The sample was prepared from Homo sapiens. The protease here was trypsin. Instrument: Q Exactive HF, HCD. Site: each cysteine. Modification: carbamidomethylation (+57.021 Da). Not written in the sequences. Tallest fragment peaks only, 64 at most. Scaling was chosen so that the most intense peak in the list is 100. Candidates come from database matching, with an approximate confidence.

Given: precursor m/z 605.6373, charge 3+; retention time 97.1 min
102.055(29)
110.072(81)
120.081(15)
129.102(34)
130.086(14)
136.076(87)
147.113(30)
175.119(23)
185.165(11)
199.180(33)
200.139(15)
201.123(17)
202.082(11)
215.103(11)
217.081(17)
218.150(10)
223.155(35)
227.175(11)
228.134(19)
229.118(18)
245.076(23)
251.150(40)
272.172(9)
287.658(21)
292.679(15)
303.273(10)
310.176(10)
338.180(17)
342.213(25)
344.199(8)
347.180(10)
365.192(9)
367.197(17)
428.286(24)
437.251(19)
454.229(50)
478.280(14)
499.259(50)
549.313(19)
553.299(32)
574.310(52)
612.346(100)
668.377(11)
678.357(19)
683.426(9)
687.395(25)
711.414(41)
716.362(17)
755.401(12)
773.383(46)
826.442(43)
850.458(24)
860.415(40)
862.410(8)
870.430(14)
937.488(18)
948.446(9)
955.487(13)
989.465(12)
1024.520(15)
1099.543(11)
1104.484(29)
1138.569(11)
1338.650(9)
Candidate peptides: {"AGRVDLVDESGYVSGYK": "99%"}
Modified residues: none | Theoretical neutral mass: 1813.8846 Da | Mass error: +3.0 ppm | Matched intensity: 52% | Bonds covered: 12 of 16 | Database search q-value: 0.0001 | Neutral mass: 1813.890 Da
Marked peaks:
| m/z | ion |
|---|---|
| 147.113 | y1 |
| 310.176 | y2 |
| 367.197 | y3 |
| 454.229 | y4 |
| 553.299 | y5 |
| 716.362 | y6 |
| 773.383 | y7 |
| 860.415 | y8 |
| 989.465 | y9 |
| 1104.484 | y10 |
| 499.259 | b5 |
| 612.346 | b6 |
| 711.414 | b7 |
| 826.442 | b8 |
| 955.487 | b9 |
| 1099.543 | b11 |
| 129.102 | y1-H2O |
| 130.086 | y1-NH3 |
| 201.123 | DL-CO internal |
| 215.103 | VD internal |
| 217.081 | ES internal |
| 229.118 | DL internal |
| 245.076 | DE internal |
| 102.055 | imm(E) |
| 136.076 | imm(Y) |